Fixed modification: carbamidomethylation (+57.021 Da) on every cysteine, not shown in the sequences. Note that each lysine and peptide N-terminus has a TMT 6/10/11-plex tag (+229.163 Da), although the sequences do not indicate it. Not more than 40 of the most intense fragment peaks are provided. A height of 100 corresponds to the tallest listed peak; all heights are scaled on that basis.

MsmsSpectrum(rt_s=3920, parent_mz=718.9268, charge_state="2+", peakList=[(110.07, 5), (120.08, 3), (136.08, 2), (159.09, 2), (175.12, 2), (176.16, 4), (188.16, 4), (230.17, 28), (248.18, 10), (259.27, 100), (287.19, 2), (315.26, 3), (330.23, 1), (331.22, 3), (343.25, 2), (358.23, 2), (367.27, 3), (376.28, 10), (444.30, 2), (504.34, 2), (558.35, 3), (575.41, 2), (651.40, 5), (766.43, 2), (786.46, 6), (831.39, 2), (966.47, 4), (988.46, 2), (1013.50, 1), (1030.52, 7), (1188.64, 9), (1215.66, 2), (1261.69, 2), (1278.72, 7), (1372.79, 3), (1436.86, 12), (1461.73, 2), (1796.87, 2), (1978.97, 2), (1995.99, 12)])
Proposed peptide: TLNIDFQK
Probability correct: 0.90
Lower-ranked matches: nothing close
Molecular formula: C60[13C]8H111N13[15N]2O18
Monoisotopic mass: 1435.8441 Da
Precursor mass error: -3.5 ppm
Share of listed intensity explained: 28%
Bonds covered: 7 of 7
From protein: Uncharacterized isochorismatase family protein YwoC (ywoC, P94573)
Position in protein: 4-11
Protein's organism: Bacillus subtilis
Cleavage: one end was not made by the enzyme
Residues the ladder does not order: none
Peak labels: 230.17 = cleaved tag; 1436.86 = parent; 376.28 = y1; 786.46 = b5; 651.40 = y3; 558.35 = b3; 331.22 = b1; 120.08 = imm F; 766.43 = y4; 444.30 = b2; 504.34 = y2

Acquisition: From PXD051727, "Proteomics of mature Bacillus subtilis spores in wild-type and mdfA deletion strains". Species: Bacillus subtilis PY79. Experimental condition: strain: PY79; material: mature spores; extract: high pH reversed-phase peptide fraction; fraction: 6. Digestion enzyme: trypsin. Note that the instrument was Orbitrap Fusion.